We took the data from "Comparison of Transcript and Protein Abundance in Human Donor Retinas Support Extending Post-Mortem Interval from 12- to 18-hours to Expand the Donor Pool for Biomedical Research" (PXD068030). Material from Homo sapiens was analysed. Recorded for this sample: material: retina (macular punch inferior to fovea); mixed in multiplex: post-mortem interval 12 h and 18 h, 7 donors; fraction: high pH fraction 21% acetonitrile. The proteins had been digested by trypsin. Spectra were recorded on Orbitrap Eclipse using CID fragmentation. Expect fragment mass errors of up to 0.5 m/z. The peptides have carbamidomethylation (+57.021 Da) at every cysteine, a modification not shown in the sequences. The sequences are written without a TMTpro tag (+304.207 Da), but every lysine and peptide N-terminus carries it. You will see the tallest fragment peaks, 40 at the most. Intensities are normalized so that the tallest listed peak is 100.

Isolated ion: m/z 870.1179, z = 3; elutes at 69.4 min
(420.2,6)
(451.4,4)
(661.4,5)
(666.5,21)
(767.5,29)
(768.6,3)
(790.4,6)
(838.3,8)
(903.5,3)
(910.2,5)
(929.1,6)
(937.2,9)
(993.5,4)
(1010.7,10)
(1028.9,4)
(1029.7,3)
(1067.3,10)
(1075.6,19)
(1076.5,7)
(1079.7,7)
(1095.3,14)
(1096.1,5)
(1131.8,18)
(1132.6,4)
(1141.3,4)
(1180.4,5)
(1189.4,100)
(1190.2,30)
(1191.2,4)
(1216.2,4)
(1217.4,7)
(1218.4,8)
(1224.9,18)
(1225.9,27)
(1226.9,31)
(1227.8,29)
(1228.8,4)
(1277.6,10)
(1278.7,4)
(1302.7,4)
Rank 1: DLQELGDSDKYFIEDGR - 99%
PTMs: only the fixed ones
Error: +0.2 ppm
Explained intensity: 55%
Bond coverage: 11 of 16
Source protein: Neural cell adhesion molecule L1 (L1CAM, P32004)
Protein positions: 559-575
Precursor neutral mass: 2607.332 Da
Fragment assignments: b15 2+ at 1189.4; y10 2+ at 767.5; y8 2+ at 666.5; b7 at 1075.6; b14 2+ at 1131.8; y16 2+ at 1095.3; b9 at 1277.6; b13 2+ at 1067.3; b12 2+ at 1010.7; b11 2+ at 937.2; b7 isotope at 1076.5; b4 at 790.4; b1 at 420.2; y13 2+ at 910.2; b3 at 661.4; b9 isotope at 1278.7; b5 at 903.5